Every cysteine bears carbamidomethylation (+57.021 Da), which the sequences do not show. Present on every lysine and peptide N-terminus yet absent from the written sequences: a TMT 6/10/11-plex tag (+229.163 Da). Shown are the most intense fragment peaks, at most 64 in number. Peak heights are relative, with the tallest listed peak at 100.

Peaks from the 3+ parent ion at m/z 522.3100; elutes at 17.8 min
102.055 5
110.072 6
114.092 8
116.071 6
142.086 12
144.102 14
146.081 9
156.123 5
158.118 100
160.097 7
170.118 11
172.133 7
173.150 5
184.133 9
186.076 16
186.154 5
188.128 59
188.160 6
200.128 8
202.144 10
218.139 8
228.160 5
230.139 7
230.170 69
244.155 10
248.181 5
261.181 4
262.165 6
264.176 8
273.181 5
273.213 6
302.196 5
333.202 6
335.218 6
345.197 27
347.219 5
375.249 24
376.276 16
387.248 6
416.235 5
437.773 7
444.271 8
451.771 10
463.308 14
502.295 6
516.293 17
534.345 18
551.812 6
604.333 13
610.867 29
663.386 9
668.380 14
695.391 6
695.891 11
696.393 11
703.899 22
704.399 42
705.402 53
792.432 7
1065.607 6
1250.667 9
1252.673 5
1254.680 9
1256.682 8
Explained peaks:
376.276: y1
463.308: y2
534.345: y3
663.386: y4
792.432: y5
610.867: y7++
345.197: b1
416.235: b2
387.248: b3++
451.771: b4++
516.293: b5++
551.812: b6++
102.055: imm. E
230.170: whole tag
Candidates, best first:
1. DAKEEASK, high, 99%
Mods: only the fixed ones
Elemental formula: C59[13C]12H120N13[15N]3O22
Theoretical neutral mass: 1563.9077 Da
Precursor mass error: +0.3 ppm
Matched intensity: 27%
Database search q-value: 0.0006
Protein match: Peptidyl-prolyl cis-trans isomerase FKBP5 (Fkbp5, Q64378)
Location: 420-427
Protein's organism: Mus musculus

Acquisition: Sample: Mus musculus. Conditions of this sample: strain: C57BL/6 background; material: tibialis anterior muscle; health: mixed: healthy and Duchenne muscular dystrophy models; time: 16 weeks of age; multiplexed genotypes: wild type, mdx, mdx52 (3 mice each); fraction: IEF fraction 60. Enzyme used for proteolysis: trypsin. Peptides were fragmented with HCD and the spectra were recorded on Q Exactive.